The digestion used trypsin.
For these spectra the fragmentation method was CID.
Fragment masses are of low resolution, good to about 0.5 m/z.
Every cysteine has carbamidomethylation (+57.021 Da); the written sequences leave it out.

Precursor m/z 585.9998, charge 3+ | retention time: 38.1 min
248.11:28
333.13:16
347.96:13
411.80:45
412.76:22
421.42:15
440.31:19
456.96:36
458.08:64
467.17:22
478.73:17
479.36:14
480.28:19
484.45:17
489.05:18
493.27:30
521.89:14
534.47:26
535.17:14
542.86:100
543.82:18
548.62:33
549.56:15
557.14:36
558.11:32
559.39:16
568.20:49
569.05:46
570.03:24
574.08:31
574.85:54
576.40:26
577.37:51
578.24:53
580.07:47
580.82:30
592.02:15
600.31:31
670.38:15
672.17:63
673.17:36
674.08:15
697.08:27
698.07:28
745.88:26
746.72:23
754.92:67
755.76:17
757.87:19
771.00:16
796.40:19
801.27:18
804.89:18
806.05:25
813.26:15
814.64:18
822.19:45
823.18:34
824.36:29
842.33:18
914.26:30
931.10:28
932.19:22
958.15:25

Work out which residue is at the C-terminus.
The residue is lysine (K).

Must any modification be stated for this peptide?
The answer is no.

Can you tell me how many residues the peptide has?
A total of 16 residues.

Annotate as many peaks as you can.
- y2 +TK, 248.11
- y5 +PLV, 557.14
- y6 +D, 672.17
- y8 +NQ, 914.26
- y8^2, 458.08
- y9^2 +A, 493.27
- y14^2, 757.87
- y15^2 +L, 814.64
- b4, 440.31
- b6 +ET, 670.38
- b8 +TA, 842.33
- b8^2, 421.42
- b9^2 +N, 478.73
- b10^2 +Q, 542.86
- b11^2 +D, 600.31
- b14^2 +PLV, 754.92
- b14-H2O^2, 745.88
- precursor-H2O^3, 580.07
- y6 13C, 673.17

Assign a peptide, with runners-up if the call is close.
1) KLVVETTANQDPLVTK, almost certain